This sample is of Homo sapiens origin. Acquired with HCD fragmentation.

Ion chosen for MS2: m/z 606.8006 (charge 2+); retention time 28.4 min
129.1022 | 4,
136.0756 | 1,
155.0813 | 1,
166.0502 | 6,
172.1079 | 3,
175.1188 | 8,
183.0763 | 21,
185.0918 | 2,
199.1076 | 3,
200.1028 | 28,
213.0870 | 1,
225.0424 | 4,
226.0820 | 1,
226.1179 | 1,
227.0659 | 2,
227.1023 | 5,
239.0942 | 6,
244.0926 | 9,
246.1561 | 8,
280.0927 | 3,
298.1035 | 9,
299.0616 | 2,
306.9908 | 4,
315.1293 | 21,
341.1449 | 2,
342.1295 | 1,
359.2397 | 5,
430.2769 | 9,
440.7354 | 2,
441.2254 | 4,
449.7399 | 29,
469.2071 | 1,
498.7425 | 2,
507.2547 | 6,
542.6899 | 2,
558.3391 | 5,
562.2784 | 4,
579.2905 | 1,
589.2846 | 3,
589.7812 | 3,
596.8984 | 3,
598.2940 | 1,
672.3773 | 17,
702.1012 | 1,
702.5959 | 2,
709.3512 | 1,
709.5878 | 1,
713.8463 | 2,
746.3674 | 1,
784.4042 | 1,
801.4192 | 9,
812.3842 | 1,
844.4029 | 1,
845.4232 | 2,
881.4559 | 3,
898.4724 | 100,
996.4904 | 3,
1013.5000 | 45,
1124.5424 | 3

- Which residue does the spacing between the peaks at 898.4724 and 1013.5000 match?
  The gap is 115.0276, which matches aspartate (D), residue mass 115.0269.

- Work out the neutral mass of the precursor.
  The value is 1211.587 Da, the product of (m/z − 1.00728) and 2.

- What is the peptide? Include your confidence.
  AQDPENQALAR - 0.99

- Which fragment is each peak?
  y8: 898.4724
y9: 1013.5000
y8²⁺: 449.7399
b2: 200.1028
b3: 315.1293
b2-NH3: 183.0763
y6: 672.3773
y4: 430.2769
b3-NH3: 298.1035
y7: 801.4192
QD internal: 244.0926
y2: 246.1561
y1: 175.1188
y9²⁺: 507.2547
y3: 359.2397
PE internal: 227.1023
y5: 558.3391
y10-H2O²⁺: 562.2784
y8-NH3²⁺: 441.2254
PE-CO internal: 199.1076
y10-NH3: 1124.5424
a2: 172.1079
DP-CO internal: 185.0918
y8-H2O²⁺: 440.7354
QDP internal: 341.1449
y9-NH3²⁺: 498.7425
DPE internal: 342.1295
DP internal: 213.0870
PENQ internal: 469.2071
prec-NH3²⁺: 598.2940

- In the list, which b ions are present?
  b2 and b3.

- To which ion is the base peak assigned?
  At m/z 898.4724 the ion is y8, which denotes the last 8 residues (PENQALAR), charge 1+.